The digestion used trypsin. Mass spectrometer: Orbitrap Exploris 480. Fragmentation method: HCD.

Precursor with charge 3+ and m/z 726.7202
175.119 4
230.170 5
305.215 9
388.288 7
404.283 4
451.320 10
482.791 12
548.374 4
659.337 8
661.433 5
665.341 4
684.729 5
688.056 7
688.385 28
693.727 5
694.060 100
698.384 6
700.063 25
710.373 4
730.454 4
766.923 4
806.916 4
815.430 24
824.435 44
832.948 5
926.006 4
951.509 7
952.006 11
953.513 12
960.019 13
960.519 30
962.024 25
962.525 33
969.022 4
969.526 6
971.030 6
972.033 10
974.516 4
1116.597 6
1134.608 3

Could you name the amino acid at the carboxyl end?
K (lysine).

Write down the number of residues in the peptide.
Residue count: 12.

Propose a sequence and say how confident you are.
(tmtpro)-VTRS(ph)QEELREDK(tmtpro) 95%

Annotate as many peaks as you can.
y1 451.32
y5^2 482.79
b1 404.28
b3 661.43
y9-98^2 710.37
b4-98 730.45
b7-98 1116.60
b11-98^2 815.43
parent-98^3 694.06
cleaved tag 305.22

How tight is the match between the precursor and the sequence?
Calculation gives m/z 726.7186, hence an error of +2.3 ppm.

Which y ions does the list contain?
y1 and y5.

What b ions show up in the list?
b1 and b3.